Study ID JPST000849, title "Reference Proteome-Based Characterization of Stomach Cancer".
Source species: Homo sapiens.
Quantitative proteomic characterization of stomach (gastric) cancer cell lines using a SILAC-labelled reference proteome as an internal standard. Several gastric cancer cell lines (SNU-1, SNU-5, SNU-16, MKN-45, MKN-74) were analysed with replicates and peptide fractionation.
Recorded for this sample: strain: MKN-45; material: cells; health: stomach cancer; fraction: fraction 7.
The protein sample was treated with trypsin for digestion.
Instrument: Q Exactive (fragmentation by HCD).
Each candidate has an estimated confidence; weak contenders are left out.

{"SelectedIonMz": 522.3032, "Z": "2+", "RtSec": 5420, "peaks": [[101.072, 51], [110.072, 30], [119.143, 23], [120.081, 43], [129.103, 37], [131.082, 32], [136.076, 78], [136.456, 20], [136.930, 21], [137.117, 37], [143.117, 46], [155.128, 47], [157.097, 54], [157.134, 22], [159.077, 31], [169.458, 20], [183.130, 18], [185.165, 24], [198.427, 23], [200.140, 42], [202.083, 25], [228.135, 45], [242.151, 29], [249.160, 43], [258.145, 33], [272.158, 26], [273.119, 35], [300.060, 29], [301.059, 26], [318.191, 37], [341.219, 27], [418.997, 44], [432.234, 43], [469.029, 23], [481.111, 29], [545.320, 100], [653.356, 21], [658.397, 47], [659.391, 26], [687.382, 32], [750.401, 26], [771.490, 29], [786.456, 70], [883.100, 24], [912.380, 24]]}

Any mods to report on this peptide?
Yes. Mods: a heavy SILAC label on K9.

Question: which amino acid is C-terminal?
K, that is, lysine.

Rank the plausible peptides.
1) ASNLLLNYK(+8) | 99%

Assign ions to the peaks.
a2 at 131.082 | imm. Y at 136.076 | y1-H2O at 137.117 | y1 at 155.128 | b2 at 159.077 | b3 at 273.119 | y2 at 318.191 | int. NLL at 341.219 | y3 at 432.234 | y4 at 545.320 | y5 at 658.397 | y6 at 771.490

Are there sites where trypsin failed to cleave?
No site was missed.

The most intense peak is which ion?
What appears at m/z 545.320 is y4, namely the last 4 residues (LNYK), charge 1+.